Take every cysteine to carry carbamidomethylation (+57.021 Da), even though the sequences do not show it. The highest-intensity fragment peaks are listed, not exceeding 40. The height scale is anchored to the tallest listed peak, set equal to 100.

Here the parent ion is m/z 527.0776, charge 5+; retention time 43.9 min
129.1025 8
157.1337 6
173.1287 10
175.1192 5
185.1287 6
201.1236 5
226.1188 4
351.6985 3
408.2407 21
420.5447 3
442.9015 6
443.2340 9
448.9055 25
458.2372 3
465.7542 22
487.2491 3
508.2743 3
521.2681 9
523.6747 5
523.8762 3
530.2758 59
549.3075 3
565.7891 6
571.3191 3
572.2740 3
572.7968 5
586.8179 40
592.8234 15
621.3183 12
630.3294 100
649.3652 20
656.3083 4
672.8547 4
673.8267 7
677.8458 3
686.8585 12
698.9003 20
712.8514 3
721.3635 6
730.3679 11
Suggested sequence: DKKKEEKEDEISLEDLIERER 99%
Modifications: none
Chemical formula: C110H187N31O43
Mass error: +4.4 ppm
Cleavages seen: 10 of 20
Protein: Zinc finger CCCH domain-containing protein 15 (ZC3H15, Q8WU90)
Order taken from the database: D1-E8, I17-E20
Matched peaks:
175.12,y1
351.70,y5^2
408.24,y6^2
465.75,y7^2
530.28,y8^2
586.82,y9^2
630.33,y10^2
508.27,b8^2
565.79,b9^2
420.54,b10^3
686.86,b11^2
458.24,b11^3
730.37,b12^2
487.25,b12^3
443.23,y3-NH3
572.27,y4-NH3
521.27,y8-H2O^2
226.12,b2-H2O
677.85,b11-H2O^2
721.36,b12-H2O^2
523.67,prec-NH3^5
173.13,int. IS-CO
201.12,int. IS
523.88,prec-NH3^5 isotope

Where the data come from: The sample was prepared from Homo sapiens. Protease used: trypsin. Fragmentation: HCD.